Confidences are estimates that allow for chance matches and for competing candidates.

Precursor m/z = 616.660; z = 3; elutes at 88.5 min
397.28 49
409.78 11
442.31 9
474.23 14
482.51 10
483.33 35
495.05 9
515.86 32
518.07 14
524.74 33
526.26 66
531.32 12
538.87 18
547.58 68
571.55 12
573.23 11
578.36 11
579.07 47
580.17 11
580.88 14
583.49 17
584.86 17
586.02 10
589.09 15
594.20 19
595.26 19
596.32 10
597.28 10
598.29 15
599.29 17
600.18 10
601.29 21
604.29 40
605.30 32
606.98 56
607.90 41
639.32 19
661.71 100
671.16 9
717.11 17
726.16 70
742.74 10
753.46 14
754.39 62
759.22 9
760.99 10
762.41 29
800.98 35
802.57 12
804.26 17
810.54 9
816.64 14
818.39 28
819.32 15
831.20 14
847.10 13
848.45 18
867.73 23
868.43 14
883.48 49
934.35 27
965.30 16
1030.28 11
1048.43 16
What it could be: {"K[+6.0201]IPNPDFFEDLEPFK[+6.0201]": "very high"}
Calculated mass: 1846.9544 Da
Cleavages seen: 7 of 14
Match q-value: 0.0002
Protein: Calnexin (Canx, P35564)
Residues: 402-416
Organism: Mus musculus
Order not shown by the fragments: K1-I2, P3-F7, P13-K15
Fragment annotation:
* 397.28 = y3
* 526.26 = y4
* 639.32 = y5
* 754.39 = y6
* 883.48 = y7
* 515.86 = y8 2+
* 800.98 = y13 2+
* 818.39 = b7
* 409.78 = b7 2+
* 483.33 = b8 2+
* 547.58 = b9 2+
* 661.71 = b11 2+
* 726.16 = b12 2+
* 442.31 = y7 2+ or b4-NH3
* 848.45 = b14 2+ or y14-H2O 2+
* 819.32 = b7 M+1

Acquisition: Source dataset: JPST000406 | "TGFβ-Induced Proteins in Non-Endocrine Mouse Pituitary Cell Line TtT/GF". Source species: Mus musculus. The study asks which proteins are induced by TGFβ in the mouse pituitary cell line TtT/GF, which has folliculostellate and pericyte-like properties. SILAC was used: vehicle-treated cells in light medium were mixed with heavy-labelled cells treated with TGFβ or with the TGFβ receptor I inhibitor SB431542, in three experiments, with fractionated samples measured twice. The sample: strain: TtT/GF; material: cultured cells; silac mix: vehicle (light) and SB431542 TGFβ receptor I inhibitor (heavy); fraction: fraction 4. Protease: trypsin. Spectra were acquired on LTQ Orbitrap. Fragments were measured at unit resolution, so match them within 0.5 m/z.